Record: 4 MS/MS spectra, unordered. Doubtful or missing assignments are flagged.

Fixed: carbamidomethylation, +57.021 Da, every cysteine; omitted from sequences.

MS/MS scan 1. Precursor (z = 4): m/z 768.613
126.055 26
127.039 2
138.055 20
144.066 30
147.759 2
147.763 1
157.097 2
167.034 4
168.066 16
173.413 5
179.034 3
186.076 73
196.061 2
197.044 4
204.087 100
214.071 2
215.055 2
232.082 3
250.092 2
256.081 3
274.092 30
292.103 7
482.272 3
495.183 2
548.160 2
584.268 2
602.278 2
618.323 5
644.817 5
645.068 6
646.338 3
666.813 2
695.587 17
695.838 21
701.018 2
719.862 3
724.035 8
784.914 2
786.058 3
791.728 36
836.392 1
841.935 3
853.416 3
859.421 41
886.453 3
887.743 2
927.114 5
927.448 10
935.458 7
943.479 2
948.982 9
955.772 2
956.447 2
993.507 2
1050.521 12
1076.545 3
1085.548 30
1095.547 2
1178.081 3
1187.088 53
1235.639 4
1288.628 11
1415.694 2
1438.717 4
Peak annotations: no assignments
Top candidate: no peptide assigned

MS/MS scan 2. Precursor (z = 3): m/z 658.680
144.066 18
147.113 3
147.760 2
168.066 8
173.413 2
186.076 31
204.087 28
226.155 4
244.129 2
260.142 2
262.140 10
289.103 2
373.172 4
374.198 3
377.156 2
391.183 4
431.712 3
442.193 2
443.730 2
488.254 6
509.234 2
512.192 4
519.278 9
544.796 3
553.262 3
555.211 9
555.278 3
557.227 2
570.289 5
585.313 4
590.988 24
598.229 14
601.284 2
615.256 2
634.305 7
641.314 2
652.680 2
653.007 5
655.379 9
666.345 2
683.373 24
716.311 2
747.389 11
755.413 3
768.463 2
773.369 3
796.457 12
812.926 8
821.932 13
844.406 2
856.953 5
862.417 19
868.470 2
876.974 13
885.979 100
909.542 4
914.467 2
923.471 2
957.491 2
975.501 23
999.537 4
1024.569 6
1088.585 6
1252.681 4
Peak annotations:
147.113 → y1+
262.140 → y2+
391.183 → y3+
519.278 → y4+
260.142 → y4++
634.305 → y5+
747.389 → y6+
374.198 → y6++
862.417 → y7+
431.712 → y7++
975.501 → y8+
488.254 → y8++
1088.585 → y9+
544.796 → y9++
923.471 → y14++
226.155 → b2+
773.369 → b5+
443.730 → b6++
999.537 → b7+
856.953 → b13++
914.467 → b14++
244.129 → y2-H2O+
373.172 → y3-H2O+
844.406 → y7-H2O+
957.491 → y8-H2O+
641.314 → b4-H2O+
652.680 → prec-H2O+++
653.007 → prec-NH3+++
Top candidate: KPT[HexNAc]ENIIIDLDKEDK - 0.75; KPTEN[HexNAc]IIIDLDKEDK - 0.05

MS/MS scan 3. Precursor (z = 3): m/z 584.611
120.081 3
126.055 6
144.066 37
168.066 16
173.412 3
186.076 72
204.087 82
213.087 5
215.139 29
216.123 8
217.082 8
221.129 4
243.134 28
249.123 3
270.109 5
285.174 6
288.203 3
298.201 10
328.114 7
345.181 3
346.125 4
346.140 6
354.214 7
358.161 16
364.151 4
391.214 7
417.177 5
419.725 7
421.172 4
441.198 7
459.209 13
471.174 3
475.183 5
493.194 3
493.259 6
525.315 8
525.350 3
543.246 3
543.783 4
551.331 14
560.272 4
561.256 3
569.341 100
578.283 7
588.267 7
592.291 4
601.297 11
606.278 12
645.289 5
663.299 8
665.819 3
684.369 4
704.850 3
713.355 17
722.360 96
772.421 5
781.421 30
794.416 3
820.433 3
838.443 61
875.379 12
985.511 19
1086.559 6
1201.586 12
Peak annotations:
493.259 → y5+
820.433 → y9+
704.850 → y15++
345.181 → y7-NH3++
578.283 → prec-H2O+++
120.081 → imm(F)
Top candidate: GGGGGGGGGNFRGGGRGGFGR as its M+1 isotope - 0.60; YYNCFQTHVRAHR - 0.10

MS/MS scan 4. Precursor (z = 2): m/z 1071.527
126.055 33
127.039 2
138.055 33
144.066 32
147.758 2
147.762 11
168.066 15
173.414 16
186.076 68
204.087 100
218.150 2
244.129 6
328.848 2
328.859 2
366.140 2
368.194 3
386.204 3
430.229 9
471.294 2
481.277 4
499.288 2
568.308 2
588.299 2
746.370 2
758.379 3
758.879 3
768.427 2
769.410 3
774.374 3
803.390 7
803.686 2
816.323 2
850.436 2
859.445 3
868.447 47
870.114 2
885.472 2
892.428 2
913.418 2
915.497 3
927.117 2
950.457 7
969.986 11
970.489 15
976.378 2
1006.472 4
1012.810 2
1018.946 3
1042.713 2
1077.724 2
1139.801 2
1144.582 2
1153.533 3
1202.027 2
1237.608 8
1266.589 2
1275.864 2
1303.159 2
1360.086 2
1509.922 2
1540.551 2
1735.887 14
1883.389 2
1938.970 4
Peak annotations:
218.150 → y2+
430.229 → y4+
892.428 → y7+
1006.472 → y9+
1153.533 → y10+
386.204 → b4+
499.288 → b5+
368.194 → b4-H2O+
481.277 → b5-H2O+
568.308 → b6-H2O+
471.294 → a5+
Top candidate: LGNTISS[HexNAc]LFGGGTT[HexNAc]PDAK - 0.15; LGNTISS[HexNAc]LFGGGT[HexNAc]TPDAK - 0.15; LGNTIS[HexNAc]S[HexNAc]LFGGGTTPDAK - 0.05

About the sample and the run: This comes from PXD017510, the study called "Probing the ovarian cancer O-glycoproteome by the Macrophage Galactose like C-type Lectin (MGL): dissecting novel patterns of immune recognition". The material is from Homo sapiens. The protein sample was treated with trypsin for digestion. Fragmentation by HCD; spectra measured on Orbitrap Fusion.